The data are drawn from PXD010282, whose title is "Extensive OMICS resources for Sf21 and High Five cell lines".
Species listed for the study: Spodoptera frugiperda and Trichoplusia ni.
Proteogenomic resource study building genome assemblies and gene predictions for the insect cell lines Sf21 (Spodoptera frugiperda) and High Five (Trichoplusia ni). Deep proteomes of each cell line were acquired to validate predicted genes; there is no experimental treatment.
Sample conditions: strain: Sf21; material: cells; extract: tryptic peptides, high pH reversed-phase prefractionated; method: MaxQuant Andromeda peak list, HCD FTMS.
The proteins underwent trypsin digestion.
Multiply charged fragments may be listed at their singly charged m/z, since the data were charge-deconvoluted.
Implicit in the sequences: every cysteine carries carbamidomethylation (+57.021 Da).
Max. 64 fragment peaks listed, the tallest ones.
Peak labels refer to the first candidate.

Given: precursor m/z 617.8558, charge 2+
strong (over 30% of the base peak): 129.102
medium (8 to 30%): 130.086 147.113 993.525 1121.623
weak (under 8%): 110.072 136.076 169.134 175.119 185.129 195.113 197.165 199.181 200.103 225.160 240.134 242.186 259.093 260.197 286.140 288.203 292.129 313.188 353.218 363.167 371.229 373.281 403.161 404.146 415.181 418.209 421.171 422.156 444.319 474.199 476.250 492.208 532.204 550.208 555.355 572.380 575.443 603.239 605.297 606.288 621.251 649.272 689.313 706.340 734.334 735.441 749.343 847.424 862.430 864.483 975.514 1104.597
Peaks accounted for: y1 147.113 | y2 260.197 | y3 373.281 | y4 444.319 | y5 572.380 | y6 735.441 | y7 864.483 | y8 993.525 | y9 1121.623 | b2 242.186 | b3 371.229 | b7 862.430 | b8 975.514 | y1-H2O 129.102 | y1-NH3 130.086 | y5-NH3 555.355 | y9-NH3 1104.597 | b2-NH3 225.160 | b3-H2O 353.218 | QAL internal 313.188 | YQA internal 363.167 | EYQ-H2O internal 403.161 | EEY-H2O internal 404.146 | EYQ internal 421.171 | EEY internal 422.156 | YQAL internal 476.250 | EYQA internal 492.208 | immonium Y 136.076
Peptide call: LKEEYQALIK 0.99
Modified residues: none
Error: +0.1 ppm
Matched intensity: 78%
Backbone bonds with an ion: 9 of 9
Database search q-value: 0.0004
Precursor neutral mass: 1233.697 Da